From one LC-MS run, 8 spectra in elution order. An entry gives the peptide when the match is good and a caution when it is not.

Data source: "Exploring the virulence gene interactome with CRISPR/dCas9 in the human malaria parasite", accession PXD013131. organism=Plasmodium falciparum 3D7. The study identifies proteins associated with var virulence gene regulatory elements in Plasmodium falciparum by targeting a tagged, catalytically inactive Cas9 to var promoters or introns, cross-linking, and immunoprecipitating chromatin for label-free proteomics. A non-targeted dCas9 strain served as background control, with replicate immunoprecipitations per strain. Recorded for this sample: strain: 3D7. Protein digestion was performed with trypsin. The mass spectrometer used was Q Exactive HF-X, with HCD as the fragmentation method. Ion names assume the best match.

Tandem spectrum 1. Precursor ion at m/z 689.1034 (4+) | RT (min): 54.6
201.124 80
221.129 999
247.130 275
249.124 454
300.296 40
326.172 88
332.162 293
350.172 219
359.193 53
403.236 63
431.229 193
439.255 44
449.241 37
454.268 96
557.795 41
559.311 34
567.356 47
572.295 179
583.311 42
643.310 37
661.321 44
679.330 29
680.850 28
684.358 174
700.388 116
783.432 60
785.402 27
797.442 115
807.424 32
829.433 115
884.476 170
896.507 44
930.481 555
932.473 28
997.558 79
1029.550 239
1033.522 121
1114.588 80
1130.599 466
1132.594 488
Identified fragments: no assignments
First choice: no confident match

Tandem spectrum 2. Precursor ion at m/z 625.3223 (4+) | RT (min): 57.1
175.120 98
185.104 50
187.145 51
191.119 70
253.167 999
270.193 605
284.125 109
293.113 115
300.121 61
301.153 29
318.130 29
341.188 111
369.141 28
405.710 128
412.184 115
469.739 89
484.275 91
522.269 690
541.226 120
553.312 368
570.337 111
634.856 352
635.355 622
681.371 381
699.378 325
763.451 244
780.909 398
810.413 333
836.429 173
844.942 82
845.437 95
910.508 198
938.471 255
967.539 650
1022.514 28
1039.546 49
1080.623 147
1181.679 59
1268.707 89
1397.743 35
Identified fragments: no assignments
First choice: unknown

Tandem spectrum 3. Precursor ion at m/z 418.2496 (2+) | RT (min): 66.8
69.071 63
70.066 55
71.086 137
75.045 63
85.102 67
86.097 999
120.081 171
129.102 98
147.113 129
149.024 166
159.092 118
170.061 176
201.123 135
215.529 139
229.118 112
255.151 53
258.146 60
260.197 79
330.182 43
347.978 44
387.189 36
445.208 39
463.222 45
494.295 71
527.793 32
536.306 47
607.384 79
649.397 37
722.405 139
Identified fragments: 147.113 = y1 +K, 260.197 = y2 +L, 494.295 = y4 +SF, 607.384 = y5 +I, 722.405 = y6 +D, 229.118 = b2 +ID, 129.102 = y1-18, 201.123 = a2, 463.222 = int DISF, 86.097 = immonium L/I, 120.081 = immonium F
First choice: IDISFLK
Confidence: more likely than not
Also possible: LDSLFIK (less likely)
Another sequence also explains some of the peaks.

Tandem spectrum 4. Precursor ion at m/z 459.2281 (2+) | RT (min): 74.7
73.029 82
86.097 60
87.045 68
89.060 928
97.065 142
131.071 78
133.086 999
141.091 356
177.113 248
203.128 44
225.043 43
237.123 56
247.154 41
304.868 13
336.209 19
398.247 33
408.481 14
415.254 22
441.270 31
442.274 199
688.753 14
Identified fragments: no assignments
First choice: unknown

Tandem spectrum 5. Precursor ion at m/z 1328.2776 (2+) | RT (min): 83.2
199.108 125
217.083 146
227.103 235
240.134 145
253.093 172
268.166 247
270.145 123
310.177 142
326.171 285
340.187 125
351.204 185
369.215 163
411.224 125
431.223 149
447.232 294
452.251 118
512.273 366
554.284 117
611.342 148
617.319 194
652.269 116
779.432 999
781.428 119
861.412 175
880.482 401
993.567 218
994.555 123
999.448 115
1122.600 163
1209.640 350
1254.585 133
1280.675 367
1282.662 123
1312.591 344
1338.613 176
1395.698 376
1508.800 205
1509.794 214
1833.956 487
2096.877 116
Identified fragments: no assignments
First choice: none found

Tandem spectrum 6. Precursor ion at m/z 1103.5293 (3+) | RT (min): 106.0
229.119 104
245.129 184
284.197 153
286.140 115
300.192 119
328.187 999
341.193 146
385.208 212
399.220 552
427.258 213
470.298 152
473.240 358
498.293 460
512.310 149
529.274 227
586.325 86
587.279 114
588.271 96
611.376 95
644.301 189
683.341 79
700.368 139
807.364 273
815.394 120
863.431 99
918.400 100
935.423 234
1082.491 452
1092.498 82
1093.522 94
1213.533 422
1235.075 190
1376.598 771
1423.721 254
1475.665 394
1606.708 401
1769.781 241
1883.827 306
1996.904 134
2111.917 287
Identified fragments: no assignments
First choice: none found

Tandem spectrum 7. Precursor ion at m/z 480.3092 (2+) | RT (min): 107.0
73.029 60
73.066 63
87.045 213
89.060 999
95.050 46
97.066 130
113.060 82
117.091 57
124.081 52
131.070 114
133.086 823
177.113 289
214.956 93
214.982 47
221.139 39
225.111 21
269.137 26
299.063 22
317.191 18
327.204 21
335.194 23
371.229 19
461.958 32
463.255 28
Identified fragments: no assignments
First choice: unassigned

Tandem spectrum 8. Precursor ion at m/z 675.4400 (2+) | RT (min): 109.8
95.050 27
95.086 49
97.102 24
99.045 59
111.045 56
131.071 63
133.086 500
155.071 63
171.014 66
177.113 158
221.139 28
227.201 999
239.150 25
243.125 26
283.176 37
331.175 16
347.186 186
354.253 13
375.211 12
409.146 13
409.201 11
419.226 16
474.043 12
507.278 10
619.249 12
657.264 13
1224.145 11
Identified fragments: no assignments
First choice: no reliable match